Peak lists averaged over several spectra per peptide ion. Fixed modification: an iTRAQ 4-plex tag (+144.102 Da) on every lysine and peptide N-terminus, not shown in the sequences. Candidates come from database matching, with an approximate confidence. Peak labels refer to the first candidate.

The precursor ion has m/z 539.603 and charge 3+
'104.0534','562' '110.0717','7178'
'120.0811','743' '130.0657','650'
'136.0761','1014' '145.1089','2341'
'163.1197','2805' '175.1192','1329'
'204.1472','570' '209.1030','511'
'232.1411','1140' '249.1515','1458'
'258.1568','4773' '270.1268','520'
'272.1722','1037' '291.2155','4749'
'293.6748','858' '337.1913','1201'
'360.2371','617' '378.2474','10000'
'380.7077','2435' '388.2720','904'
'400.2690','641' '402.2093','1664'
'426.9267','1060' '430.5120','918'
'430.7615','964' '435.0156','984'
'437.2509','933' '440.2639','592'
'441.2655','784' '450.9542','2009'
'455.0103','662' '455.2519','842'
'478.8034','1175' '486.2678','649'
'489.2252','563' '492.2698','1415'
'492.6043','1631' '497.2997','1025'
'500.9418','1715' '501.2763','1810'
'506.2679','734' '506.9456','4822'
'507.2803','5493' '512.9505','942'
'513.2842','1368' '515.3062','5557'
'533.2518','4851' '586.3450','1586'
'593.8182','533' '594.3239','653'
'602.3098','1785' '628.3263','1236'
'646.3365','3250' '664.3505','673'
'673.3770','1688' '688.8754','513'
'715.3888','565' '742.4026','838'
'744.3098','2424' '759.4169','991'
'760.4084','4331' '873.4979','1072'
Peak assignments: 291.22 y1; 378.25 y2; 515.31 y3; 258.16 y3++; 586.35 y4; 293.67 y4++; 673.38 y5; 337.19 y5++; 760.41 y6; 380.71 y6++; 873.50 y7; 437.25 y7++; 232.14 b1; 744.31 b5; 360.24 y2-H2O; 497.30 y3-H2O; 249.15 y3-H2O++; 742.40 y6-H2O; 593.82 y10-H3PO4++; 402.21 b3-H3PO4; 533.25 b4-H3PO4; 646.34 b5-H3PO4; 759.42 b6-H3PO4; 204.15 a1; 506.95 precursor-H3PO4+++; 209.10 internal-AH; 104.05 immonium M; 110.07 immonium H; 145.11 intact tag; 507.28 precursor-H3PO4+++ iso1; 594.32 y10-H3PO4++ iso1
Proposed peptides: {"STS[+79.9663]MLISSAHSK": "80%", "ST[+79.9663]SMLISSAHSK": "15%"}
Protein match: DmX-like protein 1 (Dmxl1, Q6PNC0); Organism: Mus musculus

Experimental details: The sample is from Mus musculus. Fragmentation was carried out by HCD.